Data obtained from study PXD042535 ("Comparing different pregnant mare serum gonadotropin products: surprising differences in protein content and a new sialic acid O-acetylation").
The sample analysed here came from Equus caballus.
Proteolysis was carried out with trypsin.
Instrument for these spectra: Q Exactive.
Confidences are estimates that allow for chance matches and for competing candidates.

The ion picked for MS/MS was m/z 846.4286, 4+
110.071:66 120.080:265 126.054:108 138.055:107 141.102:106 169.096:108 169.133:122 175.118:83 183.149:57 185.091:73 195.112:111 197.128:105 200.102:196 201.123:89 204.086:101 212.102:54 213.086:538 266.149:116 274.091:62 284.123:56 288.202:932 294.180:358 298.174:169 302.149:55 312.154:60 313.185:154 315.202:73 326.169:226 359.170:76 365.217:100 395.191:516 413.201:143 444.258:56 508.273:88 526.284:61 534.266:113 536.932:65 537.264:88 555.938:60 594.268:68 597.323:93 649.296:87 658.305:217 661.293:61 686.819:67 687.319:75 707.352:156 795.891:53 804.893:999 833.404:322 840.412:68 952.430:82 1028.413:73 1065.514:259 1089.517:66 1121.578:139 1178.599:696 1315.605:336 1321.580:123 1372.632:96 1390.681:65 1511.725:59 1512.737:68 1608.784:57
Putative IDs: {"GPFLPDH[+57.0215]MLLPDISLAPPVPEGVFHDMDLR": 0.30, "[+57.0215]-GPFLPDHMLLPDISLAPPVPEGVFHDMDLR": 0.25, "GPFLPDHM[+57.0215]LLPDISLAPPVPEGVFHDMDLR": 0.05}
Ion assignments for the first candidate: y1 at 175.118; y2 at 288.202; y4 at 534.266; y5 at 649.296; y9 at 1089.517; y11 at 1315.605; y11(2+) at 658.305; y13 at 1511.725; y14 at 1608.784; y14(2+) at 804.893; y14(3+) at 536.932; y15(2+) at 840.412; b3 at 302.149; b8 at 952.430; b9 at 1065.514; b10 at 1178.599; b12 at 1390.681; int(AP-CO) at 141.102; int(AP) at 169.096; int(PV-CO) at 169.133; int(PD-CO) at 185.091; int(PP) at 195.112; int(PV) at 197.128; int(IS) at 201.123; int(PD) at 213.086; int(APP) at 266.149; int(PEG) at 284.123; int(PPV) at 294.180; int(LPD) at 326.169; int(APPV) at 365.217; int(PDIS) at 413.201; int(PDISL) at 526.284; int(PDISLA) at 597.323; imm(H) at 110.071; imm(F) at 120.080; y14(3+) isotope at 537.264; y13 isotope at 1512.737